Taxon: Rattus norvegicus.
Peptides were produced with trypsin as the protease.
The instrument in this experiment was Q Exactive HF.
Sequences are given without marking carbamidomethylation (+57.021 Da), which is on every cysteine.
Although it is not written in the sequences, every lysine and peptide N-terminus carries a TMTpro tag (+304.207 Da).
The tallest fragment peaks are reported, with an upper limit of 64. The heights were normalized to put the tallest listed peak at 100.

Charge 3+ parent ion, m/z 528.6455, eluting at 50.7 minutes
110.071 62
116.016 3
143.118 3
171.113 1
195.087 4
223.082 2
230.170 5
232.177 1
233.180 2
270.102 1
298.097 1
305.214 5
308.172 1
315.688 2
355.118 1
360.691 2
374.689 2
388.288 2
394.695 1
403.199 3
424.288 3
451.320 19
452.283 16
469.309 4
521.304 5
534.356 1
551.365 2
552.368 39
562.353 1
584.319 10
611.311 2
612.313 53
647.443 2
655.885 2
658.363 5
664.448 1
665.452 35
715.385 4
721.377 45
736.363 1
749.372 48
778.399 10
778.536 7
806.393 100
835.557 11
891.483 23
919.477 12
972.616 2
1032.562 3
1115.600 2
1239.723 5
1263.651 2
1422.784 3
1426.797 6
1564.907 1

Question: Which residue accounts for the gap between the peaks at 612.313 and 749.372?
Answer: Gap: 137.059 | Match: histidine (H) | Residue mass: 137.059

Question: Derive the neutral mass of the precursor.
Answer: 1582.915 Da = 3 × (m/z − 1.00728).

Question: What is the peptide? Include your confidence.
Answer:
#1 FCHGILTK (99%)

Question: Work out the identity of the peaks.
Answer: 451.32 (y1), 552.37 (y2), 665.45 (y3), 778.54 (y4), 835.56 (y5), 972.62 (y6), 452.28 (b1), 612.31 (b2), 749.37 (b3), 806.39 (b4), 919.48 (b5), 1032.56 (b6), 534.36 (y2-H2O), 647.44 (y3-H2O), 394.70 (b4-H2O^2+), 1115.60 (b7-H2O), 424.29 (a1), 584.32 (a2), 721.38 (a3), 778.40 (a4), 891.48 (a5), 143.12 (internal GI-CO), 171.11 (internal GI), 195.09 (internal HG), 270.10 (internal CH-CO), 298.10 (internal CH), 308.17 (internal HGI), 355.12 (internal CHG), 110.07 (imm. H), 305.21 (whole tag)

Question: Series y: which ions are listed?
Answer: y1, y2, y3, y4, y5 and y6.

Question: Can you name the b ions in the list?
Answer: b1, b2, b3, b4, b5 and b6.